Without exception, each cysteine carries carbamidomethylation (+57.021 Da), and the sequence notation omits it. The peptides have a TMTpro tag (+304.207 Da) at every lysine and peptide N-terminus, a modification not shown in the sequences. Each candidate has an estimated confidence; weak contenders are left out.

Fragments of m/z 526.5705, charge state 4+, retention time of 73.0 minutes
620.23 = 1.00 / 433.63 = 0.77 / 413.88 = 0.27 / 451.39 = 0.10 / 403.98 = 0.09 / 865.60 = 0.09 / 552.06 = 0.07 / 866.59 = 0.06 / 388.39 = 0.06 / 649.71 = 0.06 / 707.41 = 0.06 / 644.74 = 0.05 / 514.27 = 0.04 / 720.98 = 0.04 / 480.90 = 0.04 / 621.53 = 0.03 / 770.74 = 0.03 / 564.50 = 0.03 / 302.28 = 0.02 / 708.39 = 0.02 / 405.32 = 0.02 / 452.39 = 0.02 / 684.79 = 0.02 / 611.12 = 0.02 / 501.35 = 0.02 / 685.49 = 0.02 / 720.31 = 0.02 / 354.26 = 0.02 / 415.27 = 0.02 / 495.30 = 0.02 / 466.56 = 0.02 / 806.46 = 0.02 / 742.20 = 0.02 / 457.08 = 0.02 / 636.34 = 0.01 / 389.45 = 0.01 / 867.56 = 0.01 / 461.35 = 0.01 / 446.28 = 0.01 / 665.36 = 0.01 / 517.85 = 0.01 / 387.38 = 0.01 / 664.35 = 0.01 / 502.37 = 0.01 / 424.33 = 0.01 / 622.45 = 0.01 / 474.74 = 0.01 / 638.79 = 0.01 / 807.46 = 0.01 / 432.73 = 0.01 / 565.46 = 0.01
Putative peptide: SDEAVKPFGLK (prob. 99%)
PTMs: only the fixed ones; Calculated mass: 2102.2557 Da; Mass error: -1.3 ppm; Intensity explained: 70%; Backbone bonds with an ion: 6 of 10; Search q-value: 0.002; Protein's organism: Homo sapiens; Neutral mass: 2102.253 Da; Order not shown by the fragments: S1-A4, P7-F8
Peak annotations: b5^2 at 403.98, y5^2 or y6^3 at 433.63, y1 at 451.39, y1+i at 452.39, y2 at 564.50, y2+i at 565.46, b6^2 at 620.23, y3 at 621.53, y3+i at 622.45, y6^2 at 649.71, b4 at 707.41, b4+i at 708.39, b9^2 at 770.74, y5 at 865.60, y5+i at 866.59

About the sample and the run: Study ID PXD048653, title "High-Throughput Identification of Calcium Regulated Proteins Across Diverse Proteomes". Organism: Homo sapiens. Sample details: strain: HEK293T; material: cell lysate, soluble fraction after heating; treatment: thermal gradient 42-62 °C (PISA); fraction: 2. Protease used: trypsin. MS2 spectra: CID, acquired on Orbitrap Eclipse. Fragment m/z values are accurate only to about 0.5.